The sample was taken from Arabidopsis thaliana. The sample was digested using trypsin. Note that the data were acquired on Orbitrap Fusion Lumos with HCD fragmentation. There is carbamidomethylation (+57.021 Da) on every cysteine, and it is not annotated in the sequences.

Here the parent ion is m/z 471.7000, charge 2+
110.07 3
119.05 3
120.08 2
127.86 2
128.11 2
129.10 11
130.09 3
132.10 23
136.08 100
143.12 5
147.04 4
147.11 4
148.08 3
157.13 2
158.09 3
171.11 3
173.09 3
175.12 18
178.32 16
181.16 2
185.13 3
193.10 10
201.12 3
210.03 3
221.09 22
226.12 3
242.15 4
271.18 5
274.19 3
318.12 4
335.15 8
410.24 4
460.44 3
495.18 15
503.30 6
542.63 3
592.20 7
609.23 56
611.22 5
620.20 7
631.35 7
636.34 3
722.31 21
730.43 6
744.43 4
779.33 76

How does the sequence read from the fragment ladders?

Precursor neutral mass is 941.385 Da (m/z 471.7000, charge state 2+).

y series, read from the C-terminus, beginning at water plus a proton (19.018):
y1 175.12: +156.10 = R
y2 335.15: +160.03 = C(+57.02)
y3 495.18: +160.03 = C(+57.02)
y4 609.23: +114.05 = N
y5 722.31: +113.08 = L/I
y6 779.33: +57.02 = G
Final y -> MH+: 163.06 = Y

Matched peptide: YGLNCCR. Calculated mass: 941.385 Da. Caveat: nothing in these steps tells L from I.

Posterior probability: 99%
Assigned peaks:
136.08 → Y immonium
143.12 → int GL-CO
158.09 → y1-NH3
171.11 → int GL
175.12 → y1
193.10 → a2
221.09 → b2
318.12 → y2-NH3
335.15 → y2
495.18 → y3
592.20 → y4-NH3
609.23 → y4
722.31 → y5
779.33 → y6